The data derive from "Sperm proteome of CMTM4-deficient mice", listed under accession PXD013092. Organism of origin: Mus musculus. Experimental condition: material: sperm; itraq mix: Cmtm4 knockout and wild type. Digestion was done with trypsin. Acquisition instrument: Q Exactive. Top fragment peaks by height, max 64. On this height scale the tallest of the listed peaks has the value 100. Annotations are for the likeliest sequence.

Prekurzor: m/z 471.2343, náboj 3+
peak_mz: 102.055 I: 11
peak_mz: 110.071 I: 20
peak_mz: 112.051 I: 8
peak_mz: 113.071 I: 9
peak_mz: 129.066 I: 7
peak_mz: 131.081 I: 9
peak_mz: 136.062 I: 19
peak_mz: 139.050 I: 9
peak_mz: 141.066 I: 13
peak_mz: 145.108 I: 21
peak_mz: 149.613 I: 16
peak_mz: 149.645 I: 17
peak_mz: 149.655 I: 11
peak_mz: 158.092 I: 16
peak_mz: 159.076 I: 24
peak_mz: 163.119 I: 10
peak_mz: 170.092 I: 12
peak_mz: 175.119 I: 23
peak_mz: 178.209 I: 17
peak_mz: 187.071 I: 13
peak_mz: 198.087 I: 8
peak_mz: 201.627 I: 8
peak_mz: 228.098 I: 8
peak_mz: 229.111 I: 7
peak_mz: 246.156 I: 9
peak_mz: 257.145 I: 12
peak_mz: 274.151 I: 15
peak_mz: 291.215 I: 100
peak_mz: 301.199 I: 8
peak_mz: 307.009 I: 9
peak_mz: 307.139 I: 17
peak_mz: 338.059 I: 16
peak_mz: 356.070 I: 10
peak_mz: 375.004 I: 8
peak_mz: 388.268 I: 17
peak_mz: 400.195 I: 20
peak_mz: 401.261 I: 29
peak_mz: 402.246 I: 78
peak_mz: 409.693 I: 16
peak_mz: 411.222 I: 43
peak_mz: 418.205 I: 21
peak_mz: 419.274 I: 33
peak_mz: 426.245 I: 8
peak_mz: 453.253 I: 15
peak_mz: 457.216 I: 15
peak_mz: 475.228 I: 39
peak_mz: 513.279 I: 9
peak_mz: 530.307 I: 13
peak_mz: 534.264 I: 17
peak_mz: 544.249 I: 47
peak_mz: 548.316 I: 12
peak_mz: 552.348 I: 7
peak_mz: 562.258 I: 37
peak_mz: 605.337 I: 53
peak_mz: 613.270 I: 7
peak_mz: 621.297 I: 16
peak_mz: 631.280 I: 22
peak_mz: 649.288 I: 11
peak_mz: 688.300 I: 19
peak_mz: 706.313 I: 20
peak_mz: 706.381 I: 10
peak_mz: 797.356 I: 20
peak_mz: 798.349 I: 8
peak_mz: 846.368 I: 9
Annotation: E immonium (102.055) | GT-CO internal (131.081) | GT-H2O internal (141.066) | tag ion (145.108) | GT internal (159.076) | GE internal (187.071) | y2-NH3++ (201.627) | a1 (246.156) | b1 (274.151) | y1 (291.215) | b3-H2O (400.195) | y2-H2O (401.261) | y2-NH3 (402.246) | b3 (418.205) | y2 (419.274) | b4-H2O (457.216) | b4 (475.228) | y3-H2O (530.307) | a5 (534.264) | b5-H2O (544.249) | y3 (548.316) | b5 (562.258) | y4 (605.337) | a6 (621.297) | b6-H2O (631.280) | b6 (649.288) | b7-H2O (688.300) | b7 (706.313) | y5 (706.381) | b9-H2O (846.368)
Assignment: [iTRAQ4plex]-EGSGSSGTGEQK[iTRAQ4plex] [confident, 99%]
PTMs: an iTRAQ 4-plex tag on the N-terminus and an iTRAQ 4-plex tag on K12
Molecular formula: C50[13C]6H94N16[15N]2O24
Intensity explained: 62%
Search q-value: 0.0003
Protein match: Stress-70 protein, mitochondrial (Hspa9, P38647)
Position in protein: 660-671
Neutral mass: 1410.681 Da